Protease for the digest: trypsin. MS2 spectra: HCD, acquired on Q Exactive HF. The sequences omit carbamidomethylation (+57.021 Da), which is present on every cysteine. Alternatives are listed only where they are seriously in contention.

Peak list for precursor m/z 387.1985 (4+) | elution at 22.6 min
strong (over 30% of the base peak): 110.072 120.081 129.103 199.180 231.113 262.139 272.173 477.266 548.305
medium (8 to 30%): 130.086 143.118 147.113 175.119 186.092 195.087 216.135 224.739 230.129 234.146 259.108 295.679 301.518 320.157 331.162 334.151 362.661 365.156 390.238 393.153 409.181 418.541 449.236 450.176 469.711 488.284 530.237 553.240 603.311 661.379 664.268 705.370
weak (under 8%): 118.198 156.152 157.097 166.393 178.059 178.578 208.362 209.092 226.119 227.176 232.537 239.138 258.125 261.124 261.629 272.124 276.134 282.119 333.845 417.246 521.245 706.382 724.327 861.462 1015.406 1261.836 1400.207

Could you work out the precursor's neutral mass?
It comes to 1544.765 Da, via (m/z − 1.00728) × 4.

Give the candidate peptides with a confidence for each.
QFQSGHGVDLSKDK (prob. 99%)

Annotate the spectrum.
F immonium = 120.081; y1-H2O = 129.103; y4 = 477.266; H immonium = 110.072; y2 = 262.139; b9-H2O++ = 469.711; y1 = 147.113; y1-NH3 = 130.086; y5++ = 295.679; b6-H2O++ = 334.151; b2-NH3 = 259.108; int(HGVD) = 409.181; y4-H2O++ = 230.129; b5-H2O = 530.237; y6 = 705.370; b7-H2O++ = 362.661; int(SKD) = 331.162; y3 = 390.238; b2-H2O = 258.125; y4++ = 239.138; int(SGH) = 282.119; y8 = 861.462; b7-H2O = 724.327; int(GVD) = 272.124; b2 = 276.134